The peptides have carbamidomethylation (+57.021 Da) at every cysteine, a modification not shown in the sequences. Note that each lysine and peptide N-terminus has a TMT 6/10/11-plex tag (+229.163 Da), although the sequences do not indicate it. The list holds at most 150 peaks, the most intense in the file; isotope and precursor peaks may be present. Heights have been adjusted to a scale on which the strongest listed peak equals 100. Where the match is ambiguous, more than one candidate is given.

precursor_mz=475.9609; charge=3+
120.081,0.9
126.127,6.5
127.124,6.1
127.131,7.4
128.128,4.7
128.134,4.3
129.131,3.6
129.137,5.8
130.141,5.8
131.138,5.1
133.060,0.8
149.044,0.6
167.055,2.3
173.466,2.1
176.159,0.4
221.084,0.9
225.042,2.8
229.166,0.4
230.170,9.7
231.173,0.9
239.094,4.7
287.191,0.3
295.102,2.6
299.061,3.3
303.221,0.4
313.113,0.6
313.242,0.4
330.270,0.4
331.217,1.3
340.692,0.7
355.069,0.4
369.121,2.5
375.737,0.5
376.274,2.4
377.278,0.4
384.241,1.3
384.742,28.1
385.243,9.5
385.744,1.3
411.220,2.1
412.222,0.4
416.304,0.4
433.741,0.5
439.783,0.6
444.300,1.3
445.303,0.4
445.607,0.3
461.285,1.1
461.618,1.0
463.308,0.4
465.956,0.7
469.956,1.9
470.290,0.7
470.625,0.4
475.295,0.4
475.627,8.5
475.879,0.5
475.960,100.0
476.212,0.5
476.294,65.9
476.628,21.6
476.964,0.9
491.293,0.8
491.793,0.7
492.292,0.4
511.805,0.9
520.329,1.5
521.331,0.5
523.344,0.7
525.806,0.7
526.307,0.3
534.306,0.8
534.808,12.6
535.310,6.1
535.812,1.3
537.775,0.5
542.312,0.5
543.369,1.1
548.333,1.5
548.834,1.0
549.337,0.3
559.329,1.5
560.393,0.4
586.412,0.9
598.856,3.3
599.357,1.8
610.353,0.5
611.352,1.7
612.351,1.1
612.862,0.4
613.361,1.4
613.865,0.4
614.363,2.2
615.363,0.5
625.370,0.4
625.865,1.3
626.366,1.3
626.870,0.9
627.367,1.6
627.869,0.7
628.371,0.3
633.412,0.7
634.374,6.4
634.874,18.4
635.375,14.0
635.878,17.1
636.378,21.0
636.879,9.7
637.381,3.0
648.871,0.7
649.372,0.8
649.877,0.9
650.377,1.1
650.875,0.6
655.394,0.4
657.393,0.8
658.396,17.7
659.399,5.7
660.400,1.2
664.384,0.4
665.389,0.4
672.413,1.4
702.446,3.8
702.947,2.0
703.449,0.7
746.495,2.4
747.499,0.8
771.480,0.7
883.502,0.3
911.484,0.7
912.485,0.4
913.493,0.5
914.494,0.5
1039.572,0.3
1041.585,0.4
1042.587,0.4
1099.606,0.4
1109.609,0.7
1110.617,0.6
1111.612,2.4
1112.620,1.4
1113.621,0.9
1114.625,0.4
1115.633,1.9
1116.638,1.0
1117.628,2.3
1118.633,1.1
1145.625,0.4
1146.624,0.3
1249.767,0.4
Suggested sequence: none found

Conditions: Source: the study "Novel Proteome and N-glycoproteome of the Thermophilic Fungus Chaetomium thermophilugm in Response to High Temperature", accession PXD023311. Material from Thermochaetoides thermophila was analysed. The sample: strain: CGMCC 3.17990; material: mycelium; medium: CCM medium; time: 3 days growth; temperature: 30, 50 and 55 °C mixed in one TMT set; fraction: 2. The digest was prepared with trypsin. Instrument used: Q Exactive Plus. Fragmentation used: HCD.